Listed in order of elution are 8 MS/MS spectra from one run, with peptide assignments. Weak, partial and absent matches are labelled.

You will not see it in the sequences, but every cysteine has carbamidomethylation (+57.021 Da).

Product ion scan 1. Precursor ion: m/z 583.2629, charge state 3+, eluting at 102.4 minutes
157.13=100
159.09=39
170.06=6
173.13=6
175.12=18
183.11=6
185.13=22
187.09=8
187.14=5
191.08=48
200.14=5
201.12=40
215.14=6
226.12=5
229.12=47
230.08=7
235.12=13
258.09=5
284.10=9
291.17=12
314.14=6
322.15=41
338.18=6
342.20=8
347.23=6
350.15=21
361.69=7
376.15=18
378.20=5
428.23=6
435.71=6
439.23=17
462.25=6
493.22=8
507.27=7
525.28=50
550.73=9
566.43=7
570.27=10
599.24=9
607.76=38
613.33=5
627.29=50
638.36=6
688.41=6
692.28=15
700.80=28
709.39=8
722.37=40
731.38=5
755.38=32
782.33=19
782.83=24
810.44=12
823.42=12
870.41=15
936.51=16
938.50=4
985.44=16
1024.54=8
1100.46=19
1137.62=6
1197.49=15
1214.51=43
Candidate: AIYWNDDDKGMTYR
Certainty: 0.99
Mass error: -0.2 ppm | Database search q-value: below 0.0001
Peak annotations:
157.13: a2
159.09: immonium W
175.12: y1
185.13: b2
230.08: ND internal
314.14: y5^2+
322.15: YW-CO internal
338.18: y2
350.15: YW internal
378.20: y6^2+
435.71: y7^2+
439.23: y3
493.22: y8^2+
550.73: y9^2+
570.27: y4
599.24: y10-NH3^2+
607.76: y10^2+
627.29: y5
692.28: y11-NH3^2+
700.80: y11^2+
755.38: y6
782.33: y12^2+
782.83: y12^2+ iso1
870.41: y7
985.44: y8
1100.46: y9
1197.49: y10-NH3
1214.51: y10
Apparently also in the isolation window: LSNAQVIDVTAIPHSGK [z=3] - b2 201.12, y3 291.17, y4 428.23, y5 525.28, b6 613.33, y6 638.36, y7 709.39, y8 810.44, y10 1024.54, y11 1137.62

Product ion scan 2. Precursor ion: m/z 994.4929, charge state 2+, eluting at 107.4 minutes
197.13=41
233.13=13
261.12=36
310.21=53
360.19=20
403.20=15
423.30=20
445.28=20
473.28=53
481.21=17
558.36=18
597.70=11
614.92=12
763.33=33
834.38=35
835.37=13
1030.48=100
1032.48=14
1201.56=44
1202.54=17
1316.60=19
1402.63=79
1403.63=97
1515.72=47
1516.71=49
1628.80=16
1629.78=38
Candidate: YPVLLSNGNPVASGSEGNGR
Certainty: 0.90
Mass error: -2.3 ppm | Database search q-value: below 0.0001
Peak annotations:
197.13: PV internal
233.13: a2
261.12: b2
310.21: PVL internal
360.19: b3
403.20: y4
423.30: PVLL internal
445.28: a4
473.28: b4
763.33: y8
834.38: y9
1030.48: y11
1201.56: y13
1402.63: y15
1403.63: y15 iso1
1515.72: y16
1516.71: y16 iso1
1628.80: y17

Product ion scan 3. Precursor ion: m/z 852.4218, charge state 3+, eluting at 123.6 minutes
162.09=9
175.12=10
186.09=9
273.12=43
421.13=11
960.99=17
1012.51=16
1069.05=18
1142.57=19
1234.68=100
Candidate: SGQFNTSFVESHPELTQYSIKR
Certainty: 0.60
Peak annotations:
175.12: y1
186.09: GQ internal
273.12: b3
960.99: y16^2+
1234.68: y10

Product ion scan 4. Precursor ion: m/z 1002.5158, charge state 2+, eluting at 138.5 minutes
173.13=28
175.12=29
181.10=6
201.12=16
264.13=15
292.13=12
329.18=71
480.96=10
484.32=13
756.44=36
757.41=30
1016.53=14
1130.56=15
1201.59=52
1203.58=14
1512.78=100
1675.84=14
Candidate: TVQYPTIADCVGNTPLVR
Certainty: 0.90
Mass error: +1.2 ppm | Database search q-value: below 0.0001
Peak annotations:
173.13: a2
175.12: y1
201.12: b2
264.13: QY-CO internal
292.13: QY internal
329.18: b3
484.32: y4
756.44: y7
1130.56: y10
1201.59: y11
1512.78: y14
1675.84: y15

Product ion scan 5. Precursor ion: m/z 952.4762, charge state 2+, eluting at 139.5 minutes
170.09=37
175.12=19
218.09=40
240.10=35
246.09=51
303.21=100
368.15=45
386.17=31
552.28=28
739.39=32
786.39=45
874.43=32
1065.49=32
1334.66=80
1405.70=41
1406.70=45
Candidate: EQQLAAEEAANALFDKR
Certainty: 0.90
Mass error: -3.0 ppm | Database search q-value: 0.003
Peak annotations:
175.12: y1
240.10: b2-H2O
303.21: y2
368.15: b3-H2O
386.17: b3
552.28: b5-H2O
1334.66: y12
1405.70: y13
1406.70: y13 iso1

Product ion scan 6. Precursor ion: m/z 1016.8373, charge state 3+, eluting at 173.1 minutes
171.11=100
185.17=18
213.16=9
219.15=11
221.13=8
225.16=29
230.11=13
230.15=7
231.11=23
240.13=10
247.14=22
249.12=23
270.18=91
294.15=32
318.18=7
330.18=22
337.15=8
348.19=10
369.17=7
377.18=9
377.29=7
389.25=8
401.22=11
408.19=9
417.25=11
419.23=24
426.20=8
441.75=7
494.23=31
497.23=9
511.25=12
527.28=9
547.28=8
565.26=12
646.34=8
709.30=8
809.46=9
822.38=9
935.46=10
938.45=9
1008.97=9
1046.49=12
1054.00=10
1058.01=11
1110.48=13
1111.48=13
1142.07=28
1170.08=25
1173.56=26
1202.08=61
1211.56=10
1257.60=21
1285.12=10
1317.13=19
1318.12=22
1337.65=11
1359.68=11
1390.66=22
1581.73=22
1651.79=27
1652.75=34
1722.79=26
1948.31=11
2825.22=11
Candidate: VAVFTQGPAAEAALAAGADKVGMDELAAEM[Oxidation]K
Certainty: 0.90
Mass error: -1.4 ppm | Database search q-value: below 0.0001
Peak annotations:
171.11: b2
219.15: VF-CO internal
221.13: FT-CO internal
230.11: TQ internal
230.15: y2-CH4SO
231.11: FT-H2O internal
240.13: PAA internal
247.14: VF internal
249.12: FT internal
270.18: b3
294.15: y2
318.18: AVF internal
330.18: VFT-H2O internal
348.19: VFT internal
369.17: PAAE internal
377.18: FTQ internal
389.25: a4
417.25: b4
419.23: AVFT internal
494.23: y4
511.25: PAAEAA internal
565.26: y5
1054.00: y21^2+
1110.48: y10
1111.48: y10 iso1
1170.08: y25-CH4SO^2+
1173.56: y24^2+
1202.08: y25^2+
1257.60: y26-NH3^2+
1337.65: y12
1722.79: y17

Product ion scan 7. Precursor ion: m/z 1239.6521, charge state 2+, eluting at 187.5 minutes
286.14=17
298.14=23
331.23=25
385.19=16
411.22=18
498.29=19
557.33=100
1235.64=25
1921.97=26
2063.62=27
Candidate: GIDVLEMHNLLTETIQNPEALK
Certainty: 0.60
Peak annotations:
286.14: b3
298.14: PEA internal
331.23: y3
411.22: PEAL internal
498.29: b5
557.33: y5
1235.64: b11
1921.97: b17

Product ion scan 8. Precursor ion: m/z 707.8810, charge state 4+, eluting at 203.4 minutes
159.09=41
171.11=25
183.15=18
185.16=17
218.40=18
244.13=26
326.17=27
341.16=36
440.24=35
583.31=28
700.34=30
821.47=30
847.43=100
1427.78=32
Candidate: GSPIDLPVSGVIPGWVEALQLMHVGEK
Certainty: 0.60
Peak annotations:
159.09: immonium W
244.13: VSG internal
326.17: PID internal
341.16: PGW internal
583.31: b6
700.34: y6
847.43: y15^2+

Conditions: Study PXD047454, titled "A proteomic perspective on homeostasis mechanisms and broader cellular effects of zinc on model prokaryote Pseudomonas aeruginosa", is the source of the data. The sample originates from Pseudomonas aeruginosa PAO1. Proteomic study of how zinc availability affects Pseudomonas aeruginosa, comparing cultures grown in M9 minimal medium with or without 14.2 µM added Zn2+. Strain MPAO1 and a cntM knockout unable to make the zinc-complexing metabolite pseudopaline were used, with biological triplicates analysed by both DDA and DIA. Conditions of this sample: material: cells; medium: M9 minimal medium; time: 16 h (mid-log phase). Protein digestion was performed with trypsin. The data come from Q Exactive.